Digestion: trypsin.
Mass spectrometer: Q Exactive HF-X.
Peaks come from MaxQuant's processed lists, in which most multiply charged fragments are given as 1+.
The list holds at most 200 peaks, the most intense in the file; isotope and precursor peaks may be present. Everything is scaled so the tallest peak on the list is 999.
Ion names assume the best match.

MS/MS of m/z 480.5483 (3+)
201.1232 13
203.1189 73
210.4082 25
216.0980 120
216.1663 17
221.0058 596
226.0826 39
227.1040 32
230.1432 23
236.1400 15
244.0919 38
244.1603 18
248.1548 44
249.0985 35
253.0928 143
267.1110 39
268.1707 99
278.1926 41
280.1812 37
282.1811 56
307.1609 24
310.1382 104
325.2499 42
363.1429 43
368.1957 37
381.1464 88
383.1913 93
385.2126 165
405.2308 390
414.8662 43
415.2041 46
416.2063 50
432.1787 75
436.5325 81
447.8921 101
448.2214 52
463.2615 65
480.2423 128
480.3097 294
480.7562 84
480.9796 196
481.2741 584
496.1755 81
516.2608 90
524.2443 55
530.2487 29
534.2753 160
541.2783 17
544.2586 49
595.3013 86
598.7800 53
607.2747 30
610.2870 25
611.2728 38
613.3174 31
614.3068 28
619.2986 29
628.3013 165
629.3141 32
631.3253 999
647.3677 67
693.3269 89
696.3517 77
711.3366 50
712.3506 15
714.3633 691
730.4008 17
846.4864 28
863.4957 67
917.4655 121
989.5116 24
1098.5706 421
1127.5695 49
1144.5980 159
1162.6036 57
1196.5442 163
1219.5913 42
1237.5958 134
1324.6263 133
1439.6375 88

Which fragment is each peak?
268.1707 y2, 405.2308 y3, 203.1189 y3²⁺, 534.2753 y4, 631.3253 y5, 530.2487 y8²⁺, 1196.5442 y9, 598.7800 y9²⁺, 244.0919 b2, 381.1464 b3, 496.1755 b4, 628.3013 b5, 516.2608 y4-H2O, 613.3174 y5-H2O, 614.3068 y5-NH3, 307.1609 y5-H2O²⁺, 714.3633 y6-H3PO4, 846.4864 y7-H3PO4, 1098.5706 y9-H3PO4, 226.0826 b2-H2O, 363.1429 b3-H2O, 610.2870 b5-H2O, 611.2728 b5-NH3, 711.3366 b6-H3PO4, 216.0980 a2, 447.8921 prec-H3PO4³⁺, 1439.6375 prec, 227.1040 int. PE, 248.1548 int. DK(+4.03), 249.0985 int. EH-H2O, 253.0928 int. HD, 267.1110 int. EH, 385.2126 int. HDK(+4.03)

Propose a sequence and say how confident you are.
NEHDK(+4.03)T(+79.97)PEHSR(+6.02)
Estimated confidence: confident, 99%

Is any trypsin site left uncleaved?
No missed cleavages.

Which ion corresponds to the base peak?
At m/z 631.3253 the ion is y5, which denotes the last 5 residues (PEHSR), charge 1+.